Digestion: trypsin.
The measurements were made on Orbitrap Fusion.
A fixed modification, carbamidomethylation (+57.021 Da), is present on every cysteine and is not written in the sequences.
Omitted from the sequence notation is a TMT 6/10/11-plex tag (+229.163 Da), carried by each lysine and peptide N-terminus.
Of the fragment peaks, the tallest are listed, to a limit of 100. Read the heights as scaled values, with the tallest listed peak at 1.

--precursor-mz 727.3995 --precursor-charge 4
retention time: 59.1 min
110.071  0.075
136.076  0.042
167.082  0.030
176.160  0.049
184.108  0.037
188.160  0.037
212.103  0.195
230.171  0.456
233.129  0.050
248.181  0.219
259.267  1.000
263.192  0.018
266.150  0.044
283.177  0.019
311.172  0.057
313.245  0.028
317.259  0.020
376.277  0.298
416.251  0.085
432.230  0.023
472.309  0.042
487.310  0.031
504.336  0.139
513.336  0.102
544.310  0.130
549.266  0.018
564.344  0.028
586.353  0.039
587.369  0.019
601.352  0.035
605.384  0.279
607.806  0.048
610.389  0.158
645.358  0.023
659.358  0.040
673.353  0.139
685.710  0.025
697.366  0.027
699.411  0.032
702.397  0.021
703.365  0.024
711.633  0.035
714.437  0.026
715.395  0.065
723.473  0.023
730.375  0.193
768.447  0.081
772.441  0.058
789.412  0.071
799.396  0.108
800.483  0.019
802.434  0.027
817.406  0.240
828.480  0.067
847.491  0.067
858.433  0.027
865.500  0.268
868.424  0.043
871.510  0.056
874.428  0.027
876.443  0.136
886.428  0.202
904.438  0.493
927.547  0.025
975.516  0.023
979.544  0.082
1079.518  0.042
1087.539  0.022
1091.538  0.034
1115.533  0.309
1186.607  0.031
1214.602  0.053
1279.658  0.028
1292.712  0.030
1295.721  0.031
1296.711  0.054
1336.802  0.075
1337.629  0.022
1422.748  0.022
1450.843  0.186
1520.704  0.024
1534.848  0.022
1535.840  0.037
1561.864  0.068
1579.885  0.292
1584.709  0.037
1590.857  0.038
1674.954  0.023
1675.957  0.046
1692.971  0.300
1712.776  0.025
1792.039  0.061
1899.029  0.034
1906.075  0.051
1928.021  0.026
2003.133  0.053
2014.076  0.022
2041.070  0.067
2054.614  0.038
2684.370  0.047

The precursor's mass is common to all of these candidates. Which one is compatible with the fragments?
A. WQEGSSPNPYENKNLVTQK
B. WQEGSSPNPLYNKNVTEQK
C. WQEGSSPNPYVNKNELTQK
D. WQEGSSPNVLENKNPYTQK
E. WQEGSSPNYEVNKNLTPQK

Pick D, WQEGSSPNVLENKNPYTQK. b and y ions matched to peaks: 13 for A, 12 for B, 13 for C, 22 for D and 12 for E.

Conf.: 0.99
Fragment assignments:
- y1 +K, 376.277
- y2 +Q, 504.336
- y3 +T, 605.384
- y4 +Y, 768.447
- y5 +P, 865.500
- y6 +N, 979.544
- y7 +K, 1336.802
- y8 +N, 1450.843
- y9 +E, 1579.885
- y10 +L, 1692.971
- y11 +V, 1792.039
- y12 +N, 1906.075
- y13 +P, 2003.133
- b1 +W, 416.251
- b2 +Q, 544.310
- b3 +E, 673.353
- b4 +G, 730.375
- b5 +S, 817.406
- b6 +S, 904.438
- b8 +PN, 1115.533
- b9 +V, 1214.602
- b13, 1928.021
- y2-NH3, 487.310
- y3-H2O, 587.369
- y5-H2O, 847.491
- y9-H2O, 1561.864
- y10-H2O, 1674.954
- y10-NH3, 1675.957
- b5-H2O, 799.396
- b6-H2O, 886.428
- a3, 645.358
- a5, 789.412
- a6, 876.443
- a8, 1087.539
- a9, 1186.607
- internal-PN-CO, 184.108
- internal-PN, 212.103
- internal-PNV, 311.172
- internal-NK, 472.309
- internal-NKN, 586.353
- internal-ENK, 601.352
- internal-LENK, 714.437
- internal-ENKN, 715.395
- Imm-Y, 136.076
- tag ion, 230.171